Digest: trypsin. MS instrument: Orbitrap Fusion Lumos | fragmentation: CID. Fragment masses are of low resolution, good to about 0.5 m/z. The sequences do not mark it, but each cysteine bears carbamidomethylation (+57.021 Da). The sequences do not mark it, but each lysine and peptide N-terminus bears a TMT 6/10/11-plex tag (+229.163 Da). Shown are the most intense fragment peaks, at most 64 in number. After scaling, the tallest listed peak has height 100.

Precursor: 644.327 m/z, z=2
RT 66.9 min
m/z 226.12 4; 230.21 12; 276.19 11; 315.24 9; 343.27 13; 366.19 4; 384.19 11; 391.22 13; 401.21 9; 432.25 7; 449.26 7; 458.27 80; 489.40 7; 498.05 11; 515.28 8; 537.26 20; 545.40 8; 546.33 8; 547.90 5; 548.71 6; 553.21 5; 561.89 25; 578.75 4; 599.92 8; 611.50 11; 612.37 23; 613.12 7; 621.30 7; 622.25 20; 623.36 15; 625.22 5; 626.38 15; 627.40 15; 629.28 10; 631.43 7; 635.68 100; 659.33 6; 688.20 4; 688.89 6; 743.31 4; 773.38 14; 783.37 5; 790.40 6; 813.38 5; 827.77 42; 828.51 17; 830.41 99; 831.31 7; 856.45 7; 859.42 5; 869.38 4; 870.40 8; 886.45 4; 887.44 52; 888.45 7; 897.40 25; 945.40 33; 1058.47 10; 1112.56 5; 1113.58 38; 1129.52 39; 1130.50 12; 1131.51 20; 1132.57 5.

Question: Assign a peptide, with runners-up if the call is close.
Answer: IDSNNNPER
Confidence: near certain

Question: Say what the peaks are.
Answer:
| m/z | ion |
|---|---|
| 315.24 | a1 |
| 343.27 | b1 |
| 384.19 | y3-17 |
| 401.21 | y3 |
| 458.27 | b2 |
| 515.28 | y4 |
| 545.40 | b3 |
| 612.37 | y5-17 |
| 629.28 | y5 |
| 631.43 | a4 |
| 635.68 | precursor-18^2 |
| 659.33 | b4 |
| 743.31 | y6 |
| 773.38 | b5 |
| 813.38 | y7-17 |
| 830.41 | y7 |
| 831.31 | y7 iso1 |
| 859.42 | a6 |
| 869.38 | b6-18 |
| 870.40 | b6-17 |
| 887.44 | b6 |
| 888.45 | b6 iso1 |
| 945.40 | y8 |
| 1113.58 | b8 |

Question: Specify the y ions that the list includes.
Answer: y3, y4, y5, y6, y7 and y8.